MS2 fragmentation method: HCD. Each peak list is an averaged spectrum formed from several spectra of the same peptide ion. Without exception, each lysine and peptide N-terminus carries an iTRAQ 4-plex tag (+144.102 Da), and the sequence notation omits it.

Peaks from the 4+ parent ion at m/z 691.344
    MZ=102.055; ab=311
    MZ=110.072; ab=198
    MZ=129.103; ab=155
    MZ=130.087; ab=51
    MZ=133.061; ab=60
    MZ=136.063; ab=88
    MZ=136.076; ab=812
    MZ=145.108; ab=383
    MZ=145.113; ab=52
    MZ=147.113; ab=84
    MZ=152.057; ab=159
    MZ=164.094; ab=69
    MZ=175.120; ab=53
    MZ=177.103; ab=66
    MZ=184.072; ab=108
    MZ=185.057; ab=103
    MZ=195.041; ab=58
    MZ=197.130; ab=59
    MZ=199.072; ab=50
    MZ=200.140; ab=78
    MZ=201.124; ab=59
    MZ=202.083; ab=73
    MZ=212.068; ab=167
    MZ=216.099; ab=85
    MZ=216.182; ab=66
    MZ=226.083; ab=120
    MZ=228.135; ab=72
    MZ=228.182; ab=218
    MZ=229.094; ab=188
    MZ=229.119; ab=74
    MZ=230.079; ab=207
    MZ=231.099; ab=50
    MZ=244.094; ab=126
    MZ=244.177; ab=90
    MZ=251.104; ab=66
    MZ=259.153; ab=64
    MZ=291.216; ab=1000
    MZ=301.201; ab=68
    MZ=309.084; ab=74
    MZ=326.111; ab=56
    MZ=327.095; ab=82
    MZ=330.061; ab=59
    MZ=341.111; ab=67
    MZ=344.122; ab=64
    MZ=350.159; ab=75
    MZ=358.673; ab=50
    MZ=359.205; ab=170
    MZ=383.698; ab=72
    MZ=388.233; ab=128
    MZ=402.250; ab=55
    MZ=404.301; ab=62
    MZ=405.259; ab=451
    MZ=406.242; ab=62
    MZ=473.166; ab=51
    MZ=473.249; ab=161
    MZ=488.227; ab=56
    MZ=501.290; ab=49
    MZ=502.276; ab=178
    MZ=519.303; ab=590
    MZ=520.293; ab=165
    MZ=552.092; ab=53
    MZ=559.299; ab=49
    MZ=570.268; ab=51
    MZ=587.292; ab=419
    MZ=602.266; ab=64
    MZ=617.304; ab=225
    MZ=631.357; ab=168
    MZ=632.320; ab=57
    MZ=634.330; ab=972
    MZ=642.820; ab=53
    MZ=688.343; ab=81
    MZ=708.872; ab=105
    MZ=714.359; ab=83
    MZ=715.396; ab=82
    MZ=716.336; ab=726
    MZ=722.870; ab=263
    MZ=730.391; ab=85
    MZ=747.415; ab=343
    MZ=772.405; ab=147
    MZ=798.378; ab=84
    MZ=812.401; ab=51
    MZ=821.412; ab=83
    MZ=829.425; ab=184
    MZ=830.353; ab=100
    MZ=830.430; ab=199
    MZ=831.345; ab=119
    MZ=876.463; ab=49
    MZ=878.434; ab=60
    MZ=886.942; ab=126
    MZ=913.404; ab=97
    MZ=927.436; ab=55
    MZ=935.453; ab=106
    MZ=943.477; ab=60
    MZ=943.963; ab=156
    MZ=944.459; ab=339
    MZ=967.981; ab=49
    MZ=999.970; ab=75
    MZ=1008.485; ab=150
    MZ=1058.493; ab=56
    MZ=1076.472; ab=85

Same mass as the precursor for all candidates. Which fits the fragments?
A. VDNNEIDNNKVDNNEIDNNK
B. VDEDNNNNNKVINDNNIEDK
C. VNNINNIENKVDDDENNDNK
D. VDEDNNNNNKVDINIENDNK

Candidate A, VDNNEIDNNKVDNNEIDNNK. In terms of matched b and y ions, the counts are 18 for A, 8 for B, 6 for C and 10 for D.

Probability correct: 0.99
Fragment matches: [(102.055, "imm E"), (145.108, "tag ion"), (201.124, "int. ID-CO"), (202.083, "int. DN-CO"), (216.099, "int. NE-CO"), (216.182, "a1"), (226.083, "int. NE-H2O"), (229.094, "int. NN"), (229.119, "int. ID"), (230.079, "int. DN"), (244.094, "int. NE"), (244.177, "b1"), (291.216, "y1"), (344.122, "int. DNN"), (359.205, "b2"), (388.233, "y2-NH3"), (405.259, "y2"), (473.166, "int. DNNE"), (473.249, "b3"), (501.290, "y3-H2O"), (502.276, "y3-NH3"), (519.303, "y3"), (559.299, "a4"), (570.268, "b4-NH3"), (587.292, "b4"), (617.304, "y4-NH3"), (634.330, "y4"), (688.343, "a5"), (714.359, "b10-NH3++"), (716.336, "b5"), (722.870, "b10++"), (730.391, "y5-NH3"), (747.415, "y5"), (772.405, "b11++"), (812.401, "b6-NH3"), (821.412, "b12-NH3++"), (829.425, "b6"), (876.463, "y6"), (878.434, "b13-NH3++"), (886.942, "b13++"), (935.453, "b14-NH3++"), (943.963, "b14++"), (944.459, "b14++ isotope"), (999.970, "b15-NH3++"), (1008.485, "b15++"), (1058.493, "b8")]